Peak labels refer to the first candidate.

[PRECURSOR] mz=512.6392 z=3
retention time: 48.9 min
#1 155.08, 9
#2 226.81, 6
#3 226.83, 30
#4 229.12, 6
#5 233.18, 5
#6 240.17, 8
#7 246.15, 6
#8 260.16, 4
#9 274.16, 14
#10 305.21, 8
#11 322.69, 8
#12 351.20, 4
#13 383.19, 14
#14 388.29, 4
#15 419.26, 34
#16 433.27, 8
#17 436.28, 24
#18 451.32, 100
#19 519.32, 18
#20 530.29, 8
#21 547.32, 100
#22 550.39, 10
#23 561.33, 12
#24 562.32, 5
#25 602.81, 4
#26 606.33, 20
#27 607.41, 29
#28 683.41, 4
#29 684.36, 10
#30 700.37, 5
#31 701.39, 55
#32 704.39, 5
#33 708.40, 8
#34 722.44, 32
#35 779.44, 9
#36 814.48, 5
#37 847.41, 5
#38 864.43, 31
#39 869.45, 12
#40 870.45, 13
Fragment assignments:
451.32 → y1
547.32 → b2
419.26 → b1
519.32 → a2
305.21 → tag ion
530.29 → b2-17
Best hit: (+304.21)-NQPDNVIK(+304.21), 0.90
PTMs: a TMTpro tag on the N-terminus and a TMTpro tag on K8; Precursor error: -0.4 ppm; Matched intensity: 39%; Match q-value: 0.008; Neutral mass: 1534.896 Da

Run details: The protease here was trypsin. Mass spectrometer: Orbitrap Fusion Lumos.